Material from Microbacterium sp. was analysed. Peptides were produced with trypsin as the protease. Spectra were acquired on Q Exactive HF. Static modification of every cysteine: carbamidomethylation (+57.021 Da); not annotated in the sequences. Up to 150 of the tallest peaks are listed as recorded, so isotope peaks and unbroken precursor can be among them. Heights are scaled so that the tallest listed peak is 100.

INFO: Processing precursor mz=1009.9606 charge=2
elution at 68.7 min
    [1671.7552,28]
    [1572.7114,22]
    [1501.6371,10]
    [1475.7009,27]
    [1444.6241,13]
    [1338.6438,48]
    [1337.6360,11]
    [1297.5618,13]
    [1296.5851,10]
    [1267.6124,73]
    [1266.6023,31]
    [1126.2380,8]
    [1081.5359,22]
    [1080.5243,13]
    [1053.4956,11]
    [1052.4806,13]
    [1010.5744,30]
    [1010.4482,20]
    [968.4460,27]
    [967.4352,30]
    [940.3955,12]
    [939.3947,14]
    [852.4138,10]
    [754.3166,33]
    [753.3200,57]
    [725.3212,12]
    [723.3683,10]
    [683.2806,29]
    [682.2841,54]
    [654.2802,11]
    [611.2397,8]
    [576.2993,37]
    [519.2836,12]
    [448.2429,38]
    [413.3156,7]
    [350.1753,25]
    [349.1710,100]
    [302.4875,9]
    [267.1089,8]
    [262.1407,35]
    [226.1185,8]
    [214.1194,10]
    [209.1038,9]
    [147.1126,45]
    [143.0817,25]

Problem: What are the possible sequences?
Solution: AAASDEHAWIDEFGAVSDK (high)

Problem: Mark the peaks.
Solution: 143.0817 b2, 147.1126 y1, 209.1038 internal HA, 214.1194 b3, 262.1407 y2, 267.1089 internal EH, 349.1710 y3, 350.1753 y3+i, 448.2429 y4, 519.2836 y5, 576.2993 y6, 682.2841 b7, 723.3683 y7, 725.3212 a8, 753.3200 b8, 754.3166 b8+i, 852.4138 y8, 939.3947 b9, 940.3955 b9+i, 967.4352 y9, 968.4460 y9+i, 1052.4806 b10, 1080.5243 y10, 1266.6023 y11, 1337.6360 y12

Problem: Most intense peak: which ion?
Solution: m/z 349.1710: y3, the last 3 residues (SDK), charge 1+.